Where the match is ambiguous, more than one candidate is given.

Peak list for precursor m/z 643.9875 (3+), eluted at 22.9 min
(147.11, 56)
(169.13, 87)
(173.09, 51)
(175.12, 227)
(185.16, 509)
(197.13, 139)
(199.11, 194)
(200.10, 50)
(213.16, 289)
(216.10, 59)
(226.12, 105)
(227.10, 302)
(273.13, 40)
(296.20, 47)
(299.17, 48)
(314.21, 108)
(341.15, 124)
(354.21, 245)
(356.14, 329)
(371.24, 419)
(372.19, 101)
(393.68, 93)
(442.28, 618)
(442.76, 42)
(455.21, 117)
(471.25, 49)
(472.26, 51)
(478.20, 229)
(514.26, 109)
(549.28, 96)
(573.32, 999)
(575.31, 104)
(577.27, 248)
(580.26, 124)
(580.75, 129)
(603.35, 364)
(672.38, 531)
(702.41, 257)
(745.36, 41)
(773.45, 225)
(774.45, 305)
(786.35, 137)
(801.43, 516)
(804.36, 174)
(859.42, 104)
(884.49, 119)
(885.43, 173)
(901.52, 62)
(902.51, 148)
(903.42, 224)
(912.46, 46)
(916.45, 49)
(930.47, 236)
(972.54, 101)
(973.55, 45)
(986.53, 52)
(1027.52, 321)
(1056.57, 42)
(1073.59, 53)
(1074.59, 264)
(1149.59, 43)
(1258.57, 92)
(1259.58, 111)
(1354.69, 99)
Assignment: VPQEHPAGTPDEVMAPVR (confidence 0.90)
Precursor mass error: -0.4 ppm
Bond coverage: 8 of 17
Measured neutral mass: 1928.941 Da
Stretches of unproven order: V1-P2, Q3-P10, P16-V17
Annotated peaks:
- 175.12: y1 +R
- 371.24: y3 +PV
- 442.28: y4 +A
- 573.32: y5 +M
- 672.38: y6 +V
- 801.43: y7 +E
- 916.45: y8 +D
- 197.13: b2 +VP
- 1258.57: b12
- 354.21: y3-NH3
- 169.13: a2
- 226.12: int(PAG)
- 1259.58: b12 M+1

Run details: Cleavage enzyme: trypsin. MS instrument: Q Exactive.